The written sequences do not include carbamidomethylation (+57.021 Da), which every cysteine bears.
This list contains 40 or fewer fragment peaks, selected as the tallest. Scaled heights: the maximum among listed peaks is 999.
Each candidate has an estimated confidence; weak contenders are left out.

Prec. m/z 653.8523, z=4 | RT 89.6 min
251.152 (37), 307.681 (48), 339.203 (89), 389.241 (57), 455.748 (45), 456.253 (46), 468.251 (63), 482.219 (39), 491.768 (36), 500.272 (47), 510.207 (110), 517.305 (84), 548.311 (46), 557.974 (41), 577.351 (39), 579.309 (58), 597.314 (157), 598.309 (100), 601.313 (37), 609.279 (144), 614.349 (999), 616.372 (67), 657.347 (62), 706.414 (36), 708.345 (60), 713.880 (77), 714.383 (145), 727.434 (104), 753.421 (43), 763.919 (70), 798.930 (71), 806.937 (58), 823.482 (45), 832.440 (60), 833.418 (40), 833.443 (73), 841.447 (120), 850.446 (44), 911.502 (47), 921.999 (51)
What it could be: unidentified

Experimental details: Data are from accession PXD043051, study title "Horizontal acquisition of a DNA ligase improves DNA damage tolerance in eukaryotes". The sample derives from Adineta vaga. The sample: material: whole animal soluble protein extract. Digestion of the proteins employed trypsin. The spectra were recorded on timsTOF Pro.